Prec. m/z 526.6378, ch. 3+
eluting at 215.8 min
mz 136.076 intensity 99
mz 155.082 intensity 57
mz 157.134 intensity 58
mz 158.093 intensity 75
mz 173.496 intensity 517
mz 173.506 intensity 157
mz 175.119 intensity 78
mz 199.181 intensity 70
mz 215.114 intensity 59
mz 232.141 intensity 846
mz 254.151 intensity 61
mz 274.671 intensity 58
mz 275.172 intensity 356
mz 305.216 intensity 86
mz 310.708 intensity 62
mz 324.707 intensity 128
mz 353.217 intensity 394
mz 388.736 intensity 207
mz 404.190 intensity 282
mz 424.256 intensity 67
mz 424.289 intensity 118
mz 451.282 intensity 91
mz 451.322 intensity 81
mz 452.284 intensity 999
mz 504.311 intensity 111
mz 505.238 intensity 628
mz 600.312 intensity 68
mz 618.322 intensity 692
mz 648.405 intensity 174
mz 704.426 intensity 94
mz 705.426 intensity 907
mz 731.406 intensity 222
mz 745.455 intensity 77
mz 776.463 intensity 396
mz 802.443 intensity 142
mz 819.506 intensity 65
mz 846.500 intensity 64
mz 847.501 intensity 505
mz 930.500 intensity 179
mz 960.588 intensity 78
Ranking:
1. [+304.2071]-FPVGAALLTGDGR	secure
Modified residues: a TMTpro tag on the N-terminus | Explained intensity: 71% | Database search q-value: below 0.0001 | Taxon: Mus musculus | Neutral mass: 1576.892 Da
Assigned peaks: [(158.093, "y1-NH3"), (175.119, "y1"), (215.114, "y2-NH3"), (232.141, "y2"), (254.151, "int(PVG)"), (305.216, "cleaved tag"), (404.190, "y4"), (424.289, "a1"), (452.284, "b1"), (505.238, "y5"), (600.312, "y6-H2O"), (618.322, "y6"), (648.405, "b3"), (705.426, "b4"), (731.406, "y7"), (776.463, "b5"), (802.443, "y8"), (819.506, "a6"), (847.501, "b6"), (930.500, "y10"), (960.588, "b7")]

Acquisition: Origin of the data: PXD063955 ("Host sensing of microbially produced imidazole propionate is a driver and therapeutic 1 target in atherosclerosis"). Sample species: Mus musculus. Proteins were digested with trypsin. Measured on Orbitrap Fusion (HCD).